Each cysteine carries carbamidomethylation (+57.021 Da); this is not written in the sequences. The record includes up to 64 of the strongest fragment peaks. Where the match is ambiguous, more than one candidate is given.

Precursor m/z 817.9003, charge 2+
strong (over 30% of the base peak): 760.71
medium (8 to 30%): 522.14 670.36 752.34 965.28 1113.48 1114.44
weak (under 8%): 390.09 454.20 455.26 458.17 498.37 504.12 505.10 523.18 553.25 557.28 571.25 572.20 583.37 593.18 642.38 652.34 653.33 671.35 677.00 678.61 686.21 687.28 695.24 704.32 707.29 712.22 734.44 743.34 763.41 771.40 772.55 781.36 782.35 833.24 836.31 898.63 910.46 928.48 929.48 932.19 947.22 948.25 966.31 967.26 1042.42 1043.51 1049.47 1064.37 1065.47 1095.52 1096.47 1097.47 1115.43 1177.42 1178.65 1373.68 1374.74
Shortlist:
* DTKILVEENAPYEN (confidence 99%)
PTMs: none | Elemental formula: C71H111N17O27 | Cleavages seen: 9 of 13 | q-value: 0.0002 | Protein match: 1,3-beta-glucan synthase component bgs4 (bgs4, O74475) | Neutral mass: 1633.786 Da | Residues whose order the peaks leave open: T2-I4, P11-Y12, E13-N14
Matched peaks: 458.17: b4, 505.10: y4-NH3, 522.14: y4, 523.18: y4 13C, 571.25: b5, 572.20: b5 13C, 593.18: y5, 642.38: a6, 652.34: b6-H2O, 670.36: b6, 671.35: b6 13C, 687.28: b12^2, 707.29: y6, 760.71: y13^2, 781.36: b7-H2O, 836.31: y7, 928.48: b8, 929.48: b8 13C, 948.25: y8-NH3, 965.28: y8, 966.31: y8 13C, 1042.42: b9, 1043.51: b9 13C, 1064.37: y9, 1065.47: y9 13C, 1096.47: b10-NH3, 1097.47: b10-NH3 13C, 1113.48: b10, 1114.44: b10 13C

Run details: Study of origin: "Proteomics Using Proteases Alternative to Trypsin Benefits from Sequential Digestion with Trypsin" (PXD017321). Species: Schizosaccharomyces pombe OY26. The sample: strain: oy26; material: whole cell lysate; extract: in-gel digest with AspN. Protease used: Asp-N. The peptide ions were fragmented by CID; the mass spectrometer was LTQ Orbitrap Elite. Low-resolution MS/MS; allow 0.5 m/z on fragment masses.